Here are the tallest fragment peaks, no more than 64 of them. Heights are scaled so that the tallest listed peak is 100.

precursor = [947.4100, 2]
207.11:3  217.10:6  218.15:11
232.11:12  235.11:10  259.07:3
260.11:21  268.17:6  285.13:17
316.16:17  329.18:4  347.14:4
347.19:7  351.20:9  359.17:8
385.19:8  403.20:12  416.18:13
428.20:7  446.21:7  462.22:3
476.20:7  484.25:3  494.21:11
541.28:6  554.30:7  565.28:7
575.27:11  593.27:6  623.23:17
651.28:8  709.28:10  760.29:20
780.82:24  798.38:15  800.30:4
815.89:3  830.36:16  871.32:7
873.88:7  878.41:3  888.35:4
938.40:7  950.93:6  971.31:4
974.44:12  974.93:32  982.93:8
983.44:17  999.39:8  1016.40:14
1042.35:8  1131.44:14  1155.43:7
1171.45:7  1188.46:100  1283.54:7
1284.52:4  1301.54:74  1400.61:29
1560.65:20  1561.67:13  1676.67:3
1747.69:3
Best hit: FSVC(+57.02)VLGDQQ(+0.98)HC(+57.02)DEAK (fairly high)
PTMs: carbamidomethylation on C4, deamidation on Q10 and carbamidomethylation on C12; Elemental formula: C78H120N22O29S2; Explained intensity: 65%; From protein: Large ribosomal subunit protein uL1 (RPL10A, P62906); Residues: 63-78; Measured neutral mass: 1892.805 Da; Residues whose order the peaks leave open: Q10-C12
Ion assignments:
- 218.15: y2+ +AK
- 347.19: y3+ +E
- 462.22: y4+ +D
- 888.35: y7+ +Q(+0.98)HC(+57.02)
- 1016.40: y8+ +Q
- 1131.44: y9+ +D
- 1188.46: y10+ +G
- 1301.54: y11+ +L
- 651.28: y11++
- 1400.61: y12+ +V
- 1560.65: y13+ +C(+57.02)
- 780.82: y13++
- 830.36: y14++ +V
- 873.88: y15++ +S
- 235.11: b2+ +FS
- 494.21: b4+ +VC(+57.02)
- 593.27: b5+ +V
- 878.41: b8+ +LGD
- 1676.67: b14+
- 1747.69: b15+ +A
- 329.18: y3-H2O+
- 871.32: y7-NH3+
- 999.39: y8-NH3+
- 1283.54: y11-H2O+
- 1284.52: y11-NH3+
- 217.10: b2-H2O+
- 316.16: b3-H2O+
- 476.20: b4-H2O+
- 575.27: b5-H2O+
- 207.11: a2+
- 565.28: a5+
- 938.40: precursor-H2O++
- 232.11: int VC(+57.02)-CO
- 260.11: int VC(+57.02)
- 347.14: int SVC(+57.02)
- 359.17: int VC(+57.02)V
- 446.21: int SVC(+57.02)V

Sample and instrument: The sample comes from Homo sapiens. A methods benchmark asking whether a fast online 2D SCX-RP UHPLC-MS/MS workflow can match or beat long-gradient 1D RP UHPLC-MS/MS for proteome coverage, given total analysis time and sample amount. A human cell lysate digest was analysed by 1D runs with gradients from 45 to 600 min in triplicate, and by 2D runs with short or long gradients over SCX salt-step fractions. Human cell lysate tryptic digest; online SCX (homemade column, salt steps 5–500 mM plus flow-through) to trap to 50 cm EASY-Spray C18 RP UHPLC, or 1D RP gradients 45–600 min; Q Exactive DDA. Conditions of this sample: run type: fraction series; material: cell lysate tryptic digest; method: 2D SCX-RP UHPLC-MS/MS, long gradients; fraction: SCX 50 mM salt step. Digest: trypsin. For these spectra the fragmentation method was HCD.